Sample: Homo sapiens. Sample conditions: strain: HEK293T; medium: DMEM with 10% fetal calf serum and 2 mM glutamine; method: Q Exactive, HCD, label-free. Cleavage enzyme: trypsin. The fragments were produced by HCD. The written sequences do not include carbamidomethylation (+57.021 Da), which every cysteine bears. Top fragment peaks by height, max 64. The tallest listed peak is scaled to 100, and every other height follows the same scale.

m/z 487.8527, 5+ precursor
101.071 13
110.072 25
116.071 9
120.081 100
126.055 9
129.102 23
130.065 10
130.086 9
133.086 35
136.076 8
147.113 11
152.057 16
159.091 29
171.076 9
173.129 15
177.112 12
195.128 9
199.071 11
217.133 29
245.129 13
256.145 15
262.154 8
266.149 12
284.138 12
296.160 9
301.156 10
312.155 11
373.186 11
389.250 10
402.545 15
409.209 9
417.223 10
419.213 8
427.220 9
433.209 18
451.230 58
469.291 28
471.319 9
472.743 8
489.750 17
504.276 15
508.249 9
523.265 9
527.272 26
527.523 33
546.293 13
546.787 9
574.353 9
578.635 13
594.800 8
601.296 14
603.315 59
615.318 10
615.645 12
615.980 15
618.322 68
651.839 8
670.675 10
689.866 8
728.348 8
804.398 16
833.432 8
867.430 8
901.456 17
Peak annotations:
147.113	y1
389.250	y3
195.128	y3^2+
504.276	y4
618.322	y5
804.398	y6
901.456	y7
451.230	y7^2+
301.156	y7^3+
508.249	y8^2+
689.866	y11^2+
578.635	y14^3+
427.220	b4
129.102	y1-H2O
130.086	y1-NH3
601.296	y5-NH3
199.071	b2-H2O
312.155	b3-H2O
409.209	b4-H2O
217.133	PF-CO internal
245.129	PF internal
256.145	PW-CO internal
284.138	PW internal
373.186	PFQ internal
728.348	PFQFAH internal
101.071	Q immonium
110.072	H immonium
120.081	F immonium
159.091	W immonium
Possible sequences:
1) ESLPFQFAHHLLNPWNDNKK 0.99
PTMs: none
Bonds covered: 10 of 19
Taxon: Homo sapiens
Neutral mass: 2434.227 Da